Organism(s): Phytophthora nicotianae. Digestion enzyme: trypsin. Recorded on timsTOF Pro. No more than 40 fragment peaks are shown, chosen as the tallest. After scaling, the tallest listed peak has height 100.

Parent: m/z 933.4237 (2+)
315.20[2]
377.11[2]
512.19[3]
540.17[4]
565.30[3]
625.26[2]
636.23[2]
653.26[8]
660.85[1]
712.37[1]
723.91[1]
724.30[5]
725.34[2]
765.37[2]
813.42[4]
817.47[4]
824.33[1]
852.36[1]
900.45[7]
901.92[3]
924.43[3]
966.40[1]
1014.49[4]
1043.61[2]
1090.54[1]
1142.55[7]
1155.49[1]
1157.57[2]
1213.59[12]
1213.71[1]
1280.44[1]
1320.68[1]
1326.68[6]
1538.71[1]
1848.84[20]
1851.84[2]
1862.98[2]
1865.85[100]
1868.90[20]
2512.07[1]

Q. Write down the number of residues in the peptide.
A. A total of 16 residues.

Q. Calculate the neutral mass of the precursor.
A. 1864.833 Da, calculated as (m/z − 1.00728) × 2.

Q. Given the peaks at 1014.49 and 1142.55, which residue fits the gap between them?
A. Observed 128.06, residue mass 128.06, matched to glutamine (Q).

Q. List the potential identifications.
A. M[+15.9949]NDYLAQNSTFSYAPK
How sure: 99%

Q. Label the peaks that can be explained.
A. 315.20 -> y3 | 377.11 -> b3 | 540.17 -> b4 | 565.30 -> y5 | 625.26 -> a5 | 636.23 -> b5-NH3 | 653.26 -> b5 | 712.37 -> y6 | 724.30 -> b6 | 813.42 -> y7 | 852.36 -> b7 | 900.45 -> y8 | 924.43 -> prec-H2O++ | 966.40 -> b8 | 1014.49 -> y9 | 1142.55 -> y10 | 1213.59 -> y11 | 1326.68 -> y12 | 1865.85 -> prec